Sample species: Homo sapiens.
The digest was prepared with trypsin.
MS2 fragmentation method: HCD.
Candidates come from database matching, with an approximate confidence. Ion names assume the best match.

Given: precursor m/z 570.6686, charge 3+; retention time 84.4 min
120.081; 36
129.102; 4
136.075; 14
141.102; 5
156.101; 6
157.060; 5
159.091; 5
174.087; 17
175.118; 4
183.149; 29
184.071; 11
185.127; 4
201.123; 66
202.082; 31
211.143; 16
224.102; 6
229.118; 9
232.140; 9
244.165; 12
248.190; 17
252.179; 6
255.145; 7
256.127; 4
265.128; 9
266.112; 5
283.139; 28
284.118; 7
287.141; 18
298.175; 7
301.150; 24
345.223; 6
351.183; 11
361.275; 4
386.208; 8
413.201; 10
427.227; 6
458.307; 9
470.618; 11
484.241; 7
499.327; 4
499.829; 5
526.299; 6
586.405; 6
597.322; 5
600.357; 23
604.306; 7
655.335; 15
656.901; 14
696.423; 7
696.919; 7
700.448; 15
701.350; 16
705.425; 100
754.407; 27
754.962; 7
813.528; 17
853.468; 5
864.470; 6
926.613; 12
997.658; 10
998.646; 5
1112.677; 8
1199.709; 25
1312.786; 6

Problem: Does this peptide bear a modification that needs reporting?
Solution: No, nothing to report.

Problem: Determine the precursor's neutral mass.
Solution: The expression (m/z − 1.00728) × 3 evaluates to 1708.984 Da.

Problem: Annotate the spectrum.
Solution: 175.118 [y1 +R], 232.140 [y2 +G], 345.223 [y3 +I], 458.307 [y4 +L], 586.405 [y5 +K], 700.448 [y6 +N], 813.528 [y7 +L], 926.613 [y8 +L], 997.658 [y9 +A], 499.327 [y9^2], 1112.677 [y10 +D], 1199.709 [y11 +S], 600.357 [y11^2], 1312.786 [y12 +L], 656.901 [y12^2], 705.425 [y13^2 +P], 470.618 [y13^3], 754.962 [y14^2 +V], 202.082 [b2 +NS], 301.150 [b3 +V], 696.423 [y13-H2O^2], 696.919 [y13-NH3^2], 184.071 [b2-H2O], 283.139 [b3-H2O], 284.118 [b3-NH3], 174.087 [a2], 183.149 [int(PL-CO)], 185.127 [int(AL)], 201.123 [int(LS)], 211.143 [int(PL)], 298.175 [int(PLS)], 413.201 [int(PLSD)], 484.241 [int(PLSDA)], 597.322 [int(PLSDAL)], 499.829 [y9^2 isotope]

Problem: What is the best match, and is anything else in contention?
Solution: NSVPLSDALLNKLIGR, 99%